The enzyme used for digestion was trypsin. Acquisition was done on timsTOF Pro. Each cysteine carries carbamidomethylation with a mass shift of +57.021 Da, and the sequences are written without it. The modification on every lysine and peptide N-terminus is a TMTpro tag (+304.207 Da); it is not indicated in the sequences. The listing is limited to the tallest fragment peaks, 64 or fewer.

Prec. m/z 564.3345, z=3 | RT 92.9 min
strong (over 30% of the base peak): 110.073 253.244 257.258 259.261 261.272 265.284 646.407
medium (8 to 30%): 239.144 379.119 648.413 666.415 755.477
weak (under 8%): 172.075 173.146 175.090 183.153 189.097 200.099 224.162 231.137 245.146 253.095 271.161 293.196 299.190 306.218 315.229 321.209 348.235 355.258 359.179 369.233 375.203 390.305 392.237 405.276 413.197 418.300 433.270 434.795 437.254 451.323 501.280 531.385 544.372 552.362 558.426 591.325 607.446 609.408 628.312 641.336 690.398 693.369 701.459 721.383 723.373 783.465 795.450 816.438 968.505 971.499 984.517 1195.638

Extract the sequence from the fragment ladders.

In neutral form, the 3+ precursor at m/z 564.3345 has a mass of 1689.982 Da.

Reading from the C-terminal end, the y series starts at water plus a proton (19.018):
y1 451.323: +432.305 = K(+304.21)
y2 552.362: +101.039 = T
y3 666.415: +114.053 = N
y4 795.450: +129.035 = E
Remaining mass between the last y ion and MH+: 895.54 = residues not identified by this step

The b ions, taken from the N-terminus, build up from a proton (1.007):
b1 418.300: +417.293 = L/I with the terminal +304.21
b2 531.385: +113.085 = L/I
b3 646.407: +115.022 = D
b4 783.465: +137.058 = H

Joining the ladders at b 783.465 and y 795.450: 113.08 = L/I

LIDHLENTK, calculated mass 1689.991 Da, is the peptide that was matched. These steps cannot tell L from I.

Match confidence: 99%
Fragment assignments:
451.323 y_1+
552.362 y_2+
666.415 y_3+
795.450 y_4+
418.300 b_1+
531.385 b_2+
646.407 b_3+
783.465 b_4+
392.237 b_4++
390.305 a_1+
755.477 a_4+
110.073 imm H